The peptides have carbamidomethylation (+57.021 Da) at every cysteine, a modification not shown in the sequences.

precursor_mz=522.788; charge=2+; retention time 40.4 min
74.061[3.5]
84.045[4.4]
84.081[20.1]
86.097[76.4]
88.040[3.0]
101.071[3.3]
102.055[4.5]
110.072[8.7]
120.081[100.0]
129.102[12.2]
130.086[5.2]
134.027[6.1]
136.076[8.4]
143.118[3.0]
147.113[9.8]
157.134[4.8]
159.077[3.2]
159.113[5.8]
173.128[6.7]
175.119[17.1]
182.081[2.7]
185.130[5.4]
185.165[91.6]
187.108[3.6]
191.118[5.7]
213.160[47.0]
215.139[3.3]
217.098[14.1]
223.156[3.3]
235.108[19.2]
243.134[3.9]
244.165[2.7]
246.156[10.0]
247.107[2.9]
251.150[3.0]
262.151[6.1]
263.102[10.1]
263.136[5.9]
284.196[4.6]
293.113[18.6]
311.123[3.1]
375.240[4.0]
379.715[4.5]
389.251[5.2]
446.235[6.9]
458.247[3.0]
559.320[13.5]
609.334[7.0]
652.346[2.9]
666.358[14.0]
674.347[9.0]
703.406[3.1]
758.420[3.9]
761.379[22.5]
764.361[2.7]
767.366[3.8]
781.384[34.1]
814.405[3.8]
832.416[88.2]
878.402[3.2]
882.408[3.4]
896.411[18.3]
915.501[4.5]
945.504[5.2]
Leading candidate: VIASDLAEAR
Conf.: confident, 99%
Molecular formula: C44H77N13O16 | Calculated mass: 1043.5611 Da | Share of listed intensity explained: 50% | Bonds covered: 8 of 9 | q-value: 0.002
Assigned peaks: 84.045 = immonium E-H2O | 86.097 = immonium L/I | 88.040 = immonium D | 102.055 = immonium E | 157.134 = int(IA-CO) | 159.077 = int(AS) | 175.119 = y1 | 185.130 = int(IA) | 185.165 = a2 | 213.160 = b2 | 246.156 = y2 | 284.196 = b3 | 446.235 = y4 | 559.320 = y5 | 674.347 = y6 | 761.379 = y7 | 814.405 = y8-H2O | 832.416 = y8 | 945.504 = y9

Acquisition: The sample was prepared from Methylocystis hydrogenophila. Sample conditions: strain: SC2; material: cells. Enzymatic digestion was performed using trypsin. Mass spectrometer: Q Exactive.